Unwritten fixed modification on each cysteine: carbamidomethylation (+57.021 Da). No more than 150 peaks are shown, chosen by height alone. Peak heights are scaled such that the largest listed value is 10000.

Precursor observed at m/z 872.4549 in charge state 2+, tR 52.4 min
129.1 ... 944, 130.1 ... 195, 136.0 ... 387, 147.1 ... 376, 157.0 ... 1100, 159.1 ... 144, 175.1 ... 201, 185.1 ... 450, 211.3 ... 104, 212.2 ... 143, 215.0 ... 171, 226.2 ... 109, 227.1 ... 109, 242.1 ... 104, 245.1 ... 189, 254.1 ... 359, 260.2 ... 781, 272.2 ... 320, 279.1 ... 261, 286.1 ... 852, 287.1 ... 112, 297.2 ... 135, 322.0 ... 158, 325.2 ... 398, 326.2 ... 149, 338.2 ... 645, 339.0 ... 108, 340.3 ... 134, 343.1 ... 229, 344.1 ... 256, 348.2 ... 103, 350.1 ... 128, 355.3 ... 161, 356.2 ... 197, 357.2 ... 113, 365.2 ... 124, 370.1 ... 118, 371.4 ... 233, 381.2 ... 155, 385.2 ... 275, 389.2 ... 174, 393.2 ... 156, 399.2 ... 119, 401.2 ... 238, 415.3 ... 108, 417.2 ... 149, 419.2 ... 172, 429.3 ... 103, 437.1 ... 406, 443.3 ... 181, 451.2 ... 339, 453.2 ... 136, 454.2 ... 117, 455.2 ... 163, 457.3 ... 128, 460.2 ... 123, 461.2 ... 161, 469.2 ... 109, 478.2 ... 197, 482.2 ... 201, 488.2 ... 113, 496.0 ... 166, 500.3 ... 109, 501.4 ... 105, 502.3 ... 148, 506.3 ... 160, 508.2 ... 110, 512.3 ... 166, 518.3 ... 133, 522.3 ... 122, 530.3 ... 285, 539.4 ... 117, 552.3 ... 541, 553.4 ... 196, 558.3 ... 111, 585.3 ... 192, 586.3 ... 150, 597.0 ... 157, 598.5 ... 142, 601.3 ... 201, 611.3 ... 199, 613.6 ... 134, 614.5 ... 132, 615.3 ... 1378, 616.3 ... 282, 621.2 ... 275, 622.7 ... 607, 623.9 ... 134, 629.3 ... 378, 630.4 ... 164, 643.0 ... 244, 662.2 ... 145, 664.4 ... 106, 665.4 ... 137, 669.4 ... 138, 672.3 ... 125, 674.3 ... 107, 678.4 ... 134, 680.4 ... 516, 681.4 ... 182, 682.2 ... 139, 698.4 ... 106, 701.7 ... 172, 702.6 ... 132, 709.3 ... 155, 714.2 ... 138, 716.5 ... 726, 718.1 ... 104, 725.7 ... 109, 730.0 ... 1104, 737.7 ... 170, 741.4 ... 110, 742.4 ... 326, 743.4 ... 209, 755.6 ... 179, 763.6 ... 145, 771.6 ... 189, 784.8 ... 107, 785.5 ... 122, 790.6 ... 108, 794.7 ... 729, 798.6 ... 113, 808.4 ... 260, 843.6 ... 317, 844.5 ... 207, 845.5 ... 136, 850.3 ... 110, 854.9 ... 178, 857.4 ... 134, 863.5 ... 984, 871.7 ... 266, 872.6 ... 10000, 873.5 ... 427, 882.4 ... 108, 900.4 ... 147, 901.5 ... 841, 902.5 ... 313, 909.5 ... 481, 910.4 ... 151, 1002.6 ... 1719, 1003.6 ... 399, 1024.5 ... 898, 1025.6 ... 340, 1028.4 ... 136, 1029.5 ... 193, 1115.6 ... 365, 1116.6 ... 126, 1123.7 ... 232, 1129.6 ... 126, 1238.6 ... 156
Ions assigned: a2 = 129.1 | y1 = 147.1 | b2 = 157.0 | y2-H2O = 242.1 | y2 = 260.2 | b3 = 286.1 | b4 = 385.2 | y3 = 389.2 | y8 2+ = 451.2 | b5-H2O = 482.2 | y4 = 518.3 | y10 2+ = 558.3 | a6 = 601.3 | b6-H2O = 611.3 | y5 = 615.3 | y5 isotope = 616.3 | y11 2+ = 622.7 | b6 = 629.3 | b6 isotope = 630.4 | y12 2+ = 680.4 | y6-H2O = 698.4 | y6 = 716.5 | y13 2+ = 730.0 | b7 = 742.4 | y14 2+ = 794.7 | precursor-H2O 2+ = 863.5 | b9-H2O = 882.4 | b9 = 900.4 | y8 = 901.5 | y8 isotope = 902.5 | y9 = 1002.6 | y9 isotope = 1003.6 | b10 = 1028.4 | y10 = 1115.6 | y10 isotope = 1116.6 | b11 = 1129.6
Candidates, best first:
#1 GVEVDEITGKTPEELK, probability 0.99
Mods: none
Theoretical neutral mass: 1742.8938 Da
Matched intensity: 36%
Bonds covered: 14 of 15

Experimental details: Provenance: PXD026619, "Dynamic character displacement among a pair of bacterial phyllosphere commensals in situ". Organisms in this study: Rhizobium sp. Leaf68 and Sphingomonas sp. Leaf257. Proteins were cut into peptides with trypsin. The instrument in this experiment was Orbitrap Fusion; ions were fragmented by HCD. Fragment masses are of low resolution, good to about 0.5 m/z.